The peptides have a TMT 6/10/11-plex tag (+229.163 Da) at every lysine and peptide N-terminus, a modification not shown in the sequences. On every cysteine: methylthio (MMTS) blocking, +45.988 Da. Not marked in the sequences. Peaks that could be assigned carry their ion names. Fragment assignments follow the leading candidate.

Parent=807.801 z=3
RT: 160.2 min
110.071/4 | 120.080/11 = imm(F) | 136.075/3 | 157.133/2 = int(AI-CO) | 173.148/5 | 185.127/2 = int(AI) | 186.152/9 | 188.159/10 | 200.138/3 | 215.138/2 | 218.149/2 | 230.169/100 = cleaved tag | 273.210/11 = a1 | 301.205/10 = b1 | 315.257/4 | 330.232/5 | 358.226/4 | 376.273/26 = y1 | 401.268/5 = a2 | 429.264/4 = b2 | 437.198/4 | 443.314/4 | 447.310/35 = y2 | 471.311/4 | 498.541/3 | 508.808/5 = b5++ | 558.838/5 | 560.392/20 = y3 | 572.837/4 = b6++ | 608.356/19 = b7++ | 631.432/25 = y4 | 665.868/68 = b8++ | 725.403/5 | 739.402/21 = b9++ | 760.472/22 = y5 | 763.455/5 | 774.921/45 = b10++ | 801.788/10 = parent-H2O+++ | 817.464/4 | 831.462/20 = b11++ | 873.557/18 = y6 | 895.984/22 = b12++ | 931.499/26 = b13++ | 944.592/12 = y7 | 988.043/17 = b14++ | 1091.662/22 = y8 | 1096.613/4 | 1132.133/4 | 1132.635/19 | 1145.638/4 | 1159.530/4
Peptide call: AQTKEQADFAIEALAK - 0.50; or AQTKEQADFALEALAK - 0.50
Neutral mass: 2420.381 Da

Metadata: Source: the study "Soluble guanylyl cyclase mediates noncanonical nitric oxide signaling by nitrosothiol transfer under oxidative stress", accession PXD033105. The study covers Mus musculus and Rattus norvegicus. The proteins had been digested by trypsin. Note that the instrument was Q Exactive HF.